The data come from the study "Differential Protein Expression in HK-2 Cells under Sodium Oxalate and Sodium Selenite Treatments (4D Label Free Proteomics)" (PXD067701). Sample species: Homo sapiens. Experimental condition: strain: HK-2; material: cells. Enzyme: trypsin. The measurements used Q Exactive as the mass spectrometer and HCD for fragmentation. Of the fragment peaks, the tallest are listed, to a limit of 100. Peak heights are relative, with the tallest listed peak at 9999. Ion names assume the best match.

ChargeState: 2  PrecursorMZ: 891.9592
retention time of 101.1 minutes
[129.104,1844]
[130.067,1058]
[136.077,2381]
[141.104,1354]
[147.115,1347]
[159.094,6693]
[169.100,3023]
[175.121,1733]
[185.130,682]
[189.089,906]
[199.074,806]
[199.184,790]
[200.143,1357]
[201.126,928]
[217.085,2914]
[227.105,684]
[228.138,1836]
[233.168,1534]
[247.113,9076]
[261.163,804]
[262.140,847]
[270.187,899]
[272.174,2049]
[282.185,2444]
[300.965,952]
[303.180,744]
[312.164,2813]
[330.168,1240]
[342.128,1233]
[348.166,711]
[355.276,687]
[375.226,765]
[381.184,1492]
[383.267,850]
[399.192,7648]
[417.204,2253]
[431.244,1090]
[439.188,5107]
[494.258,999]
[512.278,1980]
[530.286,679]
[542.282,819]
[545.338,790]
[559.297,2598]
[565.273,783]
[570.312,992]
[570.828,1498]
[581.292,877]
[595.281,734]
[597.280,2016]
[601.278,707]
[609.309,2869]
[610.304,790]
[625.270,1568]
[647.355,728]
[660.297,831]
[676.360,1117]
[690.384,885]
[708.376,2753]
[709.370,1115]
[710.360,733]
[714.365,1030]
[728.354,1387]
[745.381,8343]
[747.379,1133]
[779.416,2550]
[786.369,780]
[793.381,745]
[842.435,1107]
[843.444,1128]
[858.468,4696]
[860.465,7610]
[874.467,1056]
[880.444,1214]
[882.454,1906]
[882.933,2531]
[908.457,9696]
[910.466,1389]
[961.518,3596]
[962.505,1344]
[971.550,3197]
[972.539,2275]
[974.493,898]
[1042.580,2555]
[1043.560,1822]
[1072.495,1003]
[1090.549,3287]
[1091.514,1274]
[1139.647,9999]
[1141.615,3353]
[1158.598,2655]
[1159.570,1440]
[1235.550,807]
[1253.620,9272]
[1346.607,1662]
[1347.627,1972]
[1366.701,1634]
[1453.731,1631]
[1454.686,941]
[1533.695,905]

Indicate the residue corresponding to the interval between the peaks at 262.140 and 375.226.
Observed difference: 113.086. Matching residue: leucine or isoleucine (L/I). Residue mass: 113.084.

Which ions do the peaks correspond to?
y(1)-H2O = 129.104, immonium Y = 136.077, y(1) = 147.115, a(2) = 189.089, b(2)-H2O = 199.074, b(2) = 217.085, y(2) = 262.140, b(3)-H2O = 312.164, b(3) = 330.168, y(3) = 375.226, b(4)-H2O = 399.192, b(4) = 417.204, b(5)-H2O = 512.278, b(5) = 530.286, y(5) = 545.338, y(6) = 676.360, y(7)-H2O = 745.381, y(8)-H2O = 842.435, y(8)-NH3 = 843.444, y(8) = 860.465, p-H2O(2+) = 882.933, y(9) = 961.518, y(10) = 1090.549, y(11) = 1253.620, y(12) = 1366.701, y(13) = 1453.731

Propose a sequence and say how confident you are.
DTLSIYETPSMGLLDK (99%)

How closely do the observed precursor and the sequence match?
Against the calculated m/z of 891.9451, the error is +15.8 ppm.

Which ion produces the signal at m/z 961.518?
m/z 961.518 is assigned as y(9), that is, the last 9 residues (TPSMGLLDK), charge 1+.